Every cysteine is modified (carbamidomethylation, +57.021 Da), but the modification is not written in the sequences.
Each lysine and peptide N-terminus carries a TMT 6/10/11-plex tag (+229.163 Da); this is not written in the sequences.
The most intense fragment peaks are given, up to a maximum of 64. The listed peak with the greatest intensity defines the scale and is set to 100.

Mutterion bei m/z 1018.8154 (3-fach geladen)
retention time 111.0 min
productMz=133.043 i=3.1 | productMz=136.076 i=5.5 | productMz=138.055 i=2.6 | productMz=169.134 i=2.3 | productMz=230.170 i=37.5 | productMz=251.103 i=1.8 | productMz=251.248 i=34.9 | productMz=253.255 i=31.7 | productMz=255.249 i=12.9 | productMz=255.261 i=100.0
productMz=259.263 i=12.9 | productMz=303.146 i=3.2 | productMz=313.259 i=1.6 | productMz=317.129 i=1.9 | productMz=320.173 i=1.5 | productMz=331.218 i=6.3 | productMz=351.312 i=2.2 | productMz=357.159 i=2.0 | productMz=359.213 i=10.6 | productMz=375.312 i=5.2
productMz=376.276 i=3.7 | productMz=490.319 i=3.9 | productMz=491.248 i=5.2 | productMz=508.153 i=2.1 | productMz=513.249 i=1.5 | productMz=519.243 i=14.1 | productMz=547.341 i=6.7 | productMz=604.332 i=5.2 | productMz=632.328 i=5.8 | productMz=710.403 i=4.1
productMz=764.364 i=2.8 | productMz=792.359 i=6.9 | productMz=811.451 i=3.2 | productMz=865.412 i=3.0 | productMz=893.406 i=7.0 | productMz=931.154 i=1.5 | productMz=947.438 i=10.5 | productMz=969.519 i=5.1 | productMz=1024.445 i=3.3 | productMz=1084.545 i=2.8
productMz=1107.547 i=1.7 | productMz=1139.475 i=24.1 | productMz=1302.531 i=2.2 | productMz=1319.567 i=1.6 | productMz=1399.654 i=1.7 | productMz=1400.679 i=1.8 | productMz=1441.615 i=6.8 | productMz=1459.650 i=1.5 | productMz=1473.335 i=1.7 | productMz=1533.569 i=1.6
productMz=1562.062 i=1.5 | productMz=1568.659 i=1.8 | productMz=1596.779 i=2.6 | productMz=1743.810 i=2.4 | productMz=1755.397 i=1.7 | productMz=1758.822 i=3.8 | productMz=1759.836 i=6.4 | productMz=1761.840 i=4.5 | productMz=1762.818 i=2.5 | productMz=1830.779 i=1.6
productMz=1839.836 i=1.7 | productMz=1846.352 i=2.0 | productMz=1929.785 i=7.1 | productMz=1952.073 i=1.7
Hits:
  ECICTMDYRPVCGVDGTTYGNK: tentative, 50%
  ECLCTMDYRPVCGVDGTTYGNK: tentative, 50%
Leucine and isoleucine cannot be told apart here.
Peak annotations, assuming the first:
  133.04 imm C(cam)
  136.08 imm Y
  230.17 tag ion
  317.13 int(VCG)
  331.22 a1
  357.16 int(PVC)
  359.21 b1
  376.28 y1
  490.32 y2
  491.25 a2
  508.15 int(CTMD)
  513.25 int(PVCGV)
  519.24 b2
  547.34 y3
  604.33 a3
  632.33 b3
  710.40 y4
  764.36 a4
  792.36 b4
  811.45 y5
  865.41 a5
  893.41 b5
  969.52 y7
  1024.45 b6
  1084.55 y8
  1139.48 b7
  1302.53 b8
  1400.68 y11
  1441.62 b9-NH3
  1596.78 y13

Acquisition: In terms of species, the sample is from Mytilus galloprovincialis. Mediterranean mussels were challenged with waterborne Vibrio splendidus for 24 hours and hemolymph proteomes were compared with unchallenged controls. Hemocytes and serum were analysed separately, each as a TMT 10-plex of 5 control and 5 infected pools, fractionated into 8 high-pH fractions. Digest: trypsin. Spectrometer: LTQ Orbitrap Elite.